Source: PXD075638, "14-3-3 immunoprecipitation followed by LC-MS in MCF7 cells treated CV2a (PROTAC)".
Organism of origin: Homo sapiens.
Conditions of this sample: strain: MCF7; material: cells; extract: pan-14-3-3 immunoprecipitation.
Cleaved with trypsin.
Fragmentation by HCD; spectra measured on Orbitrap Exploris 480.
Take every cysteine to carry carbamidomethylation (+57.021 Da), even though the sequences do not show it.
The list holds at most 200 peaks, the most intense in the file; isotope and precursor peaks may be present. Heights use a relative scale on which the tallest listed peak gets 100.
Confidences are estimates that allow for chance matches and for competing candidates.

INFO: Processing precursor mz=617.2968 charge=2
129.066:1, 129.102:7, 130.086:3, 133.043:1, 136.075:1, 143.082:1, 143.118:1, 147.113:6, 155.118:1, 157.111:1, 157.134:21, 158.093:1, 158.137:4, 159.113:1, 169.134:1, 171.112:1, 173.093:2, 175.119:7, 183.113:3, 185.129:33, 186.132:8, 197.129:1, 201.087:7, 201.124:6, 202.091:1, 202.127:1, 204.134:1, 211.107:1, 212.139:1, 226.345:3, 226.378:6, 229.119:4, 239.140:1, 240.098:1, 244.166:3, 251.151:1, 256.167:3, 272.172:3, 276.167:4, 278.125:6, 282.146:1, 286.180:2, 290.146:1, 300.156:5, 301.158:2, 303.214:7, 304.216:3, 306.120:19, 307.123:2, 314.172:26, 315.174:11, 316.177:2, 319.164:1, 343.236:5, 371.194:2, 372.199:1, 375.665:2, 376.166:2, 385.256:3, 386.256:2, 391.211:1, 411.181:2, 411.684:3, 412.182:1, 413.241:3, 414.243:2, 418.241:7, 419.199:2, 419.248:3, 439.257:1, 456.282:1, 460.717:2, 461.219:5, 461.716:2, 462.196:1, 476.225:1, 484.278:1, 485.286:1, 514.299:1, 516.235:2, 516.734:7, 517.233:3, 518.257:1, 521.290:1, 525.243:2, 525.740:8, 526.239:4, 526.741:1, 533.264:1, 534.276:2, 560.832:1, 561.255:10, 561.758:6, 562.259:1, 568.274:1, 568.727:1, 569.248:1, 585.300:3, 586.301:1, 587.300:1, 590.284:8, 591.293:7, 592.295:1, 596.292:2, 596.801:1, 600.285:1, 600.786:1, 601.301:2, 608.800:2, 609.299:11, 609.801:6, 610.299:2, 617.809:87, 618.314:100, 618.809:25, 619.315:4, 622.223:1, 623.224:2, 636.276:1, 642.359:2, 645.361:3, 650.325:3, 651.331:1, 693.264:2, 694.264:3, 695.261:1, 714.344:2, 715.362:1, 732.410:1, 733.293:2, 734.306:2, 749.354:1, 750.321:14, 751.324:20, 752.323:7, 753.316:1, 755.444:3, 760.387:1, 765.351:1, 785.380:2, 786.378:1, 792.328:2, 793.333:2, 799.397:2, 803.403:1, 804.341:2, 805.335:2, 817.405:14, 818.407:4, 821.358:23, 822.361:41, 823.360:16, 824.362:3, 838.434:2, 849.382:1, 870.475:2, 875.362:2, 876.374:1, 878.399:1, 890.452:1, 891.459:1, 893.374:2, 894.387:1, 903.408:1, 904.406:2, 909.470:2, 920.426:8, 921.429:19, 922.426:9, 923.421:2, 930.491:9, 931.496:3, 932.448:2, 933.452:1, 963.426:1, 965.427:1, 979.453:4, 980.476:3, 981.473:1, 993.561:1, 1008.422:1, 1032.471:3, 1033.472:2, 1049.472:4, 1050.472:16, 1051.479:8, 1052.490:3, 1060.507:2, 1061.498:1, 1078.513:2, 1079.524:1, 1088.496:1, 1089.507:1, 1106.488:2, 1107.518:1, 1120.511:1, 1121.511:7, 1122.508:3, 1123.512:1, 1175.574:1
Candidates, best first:
1) LAEVACGDDRK, probability 0.99
Modified residues: only the fixed ones; Chemical formula: C49H84N16O19S; Monoisotopic mass: 1232.5819 Da; Share of listed intensity explained: 24%; Bonds covered: 10 of 10; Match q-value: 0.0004; From protein: 14-3-3 protein theta (YWHAQ, P27348); Protein's organism: Homo sapiens; Precursor neutral mass: 1232.579 Da; Specificity: one end was not made by the enzyme; Order not shown by the fragments: none
Peak assignments: 129.10 -> y1-H2O; 130.09 -> y1-NH3; 133.04 -> immonium C(cam); 147.11 -> y1; 157.13 -> a2; 158.14 -> a2 iso1; 185.13 -> b2; 186.13 -> b2 iso1; 282.15 -> int(AEV-H2O); 286.18 -> a3; 300.16 -> int(AEV); 301.16 -> int(AEV) iso1; 303.21 -> y2; 304.22 -> y2 iso1; 314.17 -> b3; 315.17 -> b3 iso1; 316.18 -> b3 iso2; 371.19 -> int(AEVA); 375.67 -> y6 2+; 411.18 -> y7 2+; 413.24 -> b4; 418.24 -> y3; 419.25 -> y3 iso1; 456.28 -> a5; 460.72 -> y8 2+; 484.28 -> b5; 525.24 -> y9 2+; 533.26 -> y4; 590.28 -> y5; 733.29 -> y6-NH3; 750.32 -> y6; 821.36 -> y7; 903.41 -> y8-NH3; 920.43 -> y8; 1049.47 -> y9; 1120.51 -> y10